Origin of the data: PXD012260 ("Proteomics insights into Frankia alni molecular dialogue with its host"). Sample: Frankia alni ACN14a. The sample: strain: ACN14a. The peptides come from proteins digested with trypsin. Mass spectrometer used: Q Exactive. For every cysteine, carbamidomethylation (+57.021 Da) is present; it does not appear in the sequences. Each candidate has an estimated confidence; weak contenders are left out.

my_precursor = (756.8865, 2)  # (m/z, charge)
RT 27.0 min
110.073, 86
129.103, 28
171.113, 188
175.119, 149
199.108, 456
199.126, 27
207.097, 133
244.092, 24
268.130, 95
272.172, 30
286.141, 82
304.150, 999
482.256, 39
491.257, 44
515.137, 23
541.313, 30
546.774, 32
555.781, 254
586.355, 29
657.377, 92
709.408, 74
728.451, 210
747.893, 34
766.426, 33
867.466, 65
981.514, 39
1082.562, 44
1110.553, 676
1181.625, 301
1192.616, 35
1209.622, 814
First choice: RPLSSPAGTNEVPTS (confident)
Modified residues: none
Elemental formula: C63H105N19O24
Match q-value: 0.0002
Species: Frankia alni
Neutral mass: 1511.758 Da
Residues whose order the peaks leave open: R1-S5, P6-A7, T14-S15
Fragment annotation: 171.113 internal-PT-CO, 199.108 internal-PT, 207.097 y2, 244.092 internal-NE, 286.141 y3-H2O, 304.150 y3, 482.256 b10-H2O++, 491.257 b10++, 541.313 b5, 546.774 b11-H2O++, 555.781 b11++, 709.408 b7, 766.426 b8, 867.466 b9, 981.514 b10, 1082.562 a11, 1110.553 b11, 1181.625 a12, 1209.622 b12